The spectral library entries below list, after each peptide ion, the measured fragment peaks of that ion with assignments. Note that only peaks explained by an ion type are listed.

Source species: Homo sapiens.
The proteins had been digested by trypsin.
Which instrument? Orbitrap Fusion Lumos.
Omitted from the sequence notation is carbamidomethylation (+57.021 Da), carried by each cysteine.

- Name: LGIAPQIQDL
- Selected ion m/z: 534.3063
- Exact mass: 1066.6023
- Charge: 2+
* 132.10 -> 50 [y1]
* 242.15 -> 100 [int(GIA)]
* 247.13 -> 68 [y2]
* 284.20 -> 97 [b3]
* 339.20 -> 77 [int(PQI)]
* 355.24 -> 56 [b4]
* 357.18 -> 67 [y3-H2O]
* 488.27 -> 43 [y4]
* 580.35 -> 53 [b6]
* 713.38 -> 63 [y6]
Estimated confidence: probable
Alternative assignments: LGLAPQIQDL (outside chance)